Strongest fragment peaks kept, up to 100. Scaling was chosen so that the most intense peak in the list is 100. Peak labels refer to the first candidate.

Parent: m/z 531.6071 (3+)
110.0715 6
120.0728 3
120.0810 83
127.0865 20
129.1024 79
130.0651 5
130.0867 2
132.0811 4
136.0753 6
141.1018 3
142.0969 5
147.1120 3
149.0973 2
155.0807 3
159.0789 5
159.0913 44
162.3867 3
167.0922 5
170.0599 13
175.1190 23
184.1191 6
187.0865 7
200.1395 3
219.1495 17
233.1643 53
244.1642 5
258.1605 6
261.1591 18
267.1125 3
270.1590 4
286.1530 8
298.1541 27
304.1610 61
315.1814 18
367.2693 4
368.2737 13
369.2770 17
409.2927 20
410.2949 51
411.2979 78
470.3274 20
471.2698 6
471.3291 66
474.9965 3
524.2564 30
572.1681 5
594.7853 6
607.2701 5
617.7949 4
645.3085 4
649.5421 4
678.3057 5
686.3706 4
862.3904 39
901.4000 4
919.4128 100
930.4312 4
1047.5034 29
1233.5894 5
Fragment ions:
175.1190 y(1) +R
304.1610 y(2) +E
607.2701 y(5) +STD
678.3057 y(6) +A
862.3904 y(8) +PS
919.4128 y(9) +G
1047.5034 y(10) +K
524.2564 y(10)²⁺
1233.5894 y(11) +W
261.1591 b(2) +IF
286.1530 y(2)-H2O
901.4000 y(9)-H2O
233.1643 a(2)
127.0865 int GP-CO
155.0807 int GP
315.1814 int WK
471.2698 int VWKG
120.0810 imm F
159.0913 imm W
Peptide: IFVWKGPSASTDER (confidence 99%)
Mods: none
Monoisotopic mass: 1591.7995 Da
Error: +0.0 ppm
Explained intensity: 51%
Source protein: Gelsolin (LOC106584171, A0A1S3PAL0)
Measured neutral mass: 1591.799 Da
Order taken from the database: I1-F2, P7-S8, S10-D12

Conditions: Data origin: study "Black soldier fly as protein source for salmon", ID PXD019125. The analysed material came from Salmo salar. Skin mucus soluble protein (20 µg in PBS, pH 8 with ammonium bicarbonate) digested with trypsin overnight; nanoLC (Ultimate 3000) coupled to Q Exactive LC-MS/MS; MaxQuant label-free (MaxLFQ) quantification against salmon proteome. Sample details: material: skin mucus; time: 7 weeks of feeding. The enzyme used for digestion was trypsin. The instrument was Q Exactive, and the fragmentation method was HCD.